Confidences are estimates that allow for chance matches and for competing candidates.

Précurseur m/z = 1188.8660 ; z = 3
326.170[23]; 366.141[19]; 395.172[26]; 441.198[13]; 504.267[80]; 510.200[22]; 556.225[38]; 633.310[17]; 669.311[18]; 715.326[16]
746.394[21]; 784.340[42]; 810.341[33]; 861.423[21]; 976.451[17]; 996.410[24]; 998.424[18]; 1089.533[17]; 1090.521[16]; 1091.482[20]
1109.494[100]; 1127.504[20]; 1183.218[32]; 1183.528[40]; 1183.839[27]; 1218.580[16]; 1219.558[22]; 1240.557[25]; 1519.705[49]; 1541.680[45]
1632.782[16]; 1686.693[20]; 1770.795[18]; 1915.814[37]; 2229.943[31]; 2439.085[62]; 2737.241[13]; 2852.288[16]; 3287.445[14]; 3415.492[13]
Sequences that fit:
#1 EPWDGKDGELPVEDDIDLSDVELDDLEKDEL with a sodium ion in place of a proton (+21.982 Da); the site is not settled (prob. 40%)
#2 something else (prob. 60%)
Peak identities:
mz,ion
1109.49,b10-H2O+
504.27,y4+
1519.71,y13+
556.23,int. PVEDD
810.34,b7-H2O+
2229.94,b20-H2O+
395.17,b3-H2O+
996.41,b9-H2O+
326.17,int. PVE
1219.56,y21++
510.20,b4-H2O+
861.42,y7+
746.39,y6+
1127.50,b10+
669.31,int. PVEDDI
1089.53,y9+
633.31,y5+
976.45,y8+
2852.29,y25+
1632.78,y14+
1218.58,y10+
3287.45,b29-NH3+
2737.24,y24+
441.20,int. PVED
3415.49,b30-H2O+

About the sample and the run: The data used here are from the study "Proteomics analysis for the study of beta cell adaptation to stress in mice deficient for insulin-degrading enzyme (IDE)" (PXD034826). Species sampled: Mus musculus. Sample details: strain: NOD; material: pancreatic islets. Digest: trypsin. Instrument: timsTOF. Fragment peaks have been charge-reduced to 1+ wherever their charge could be determined.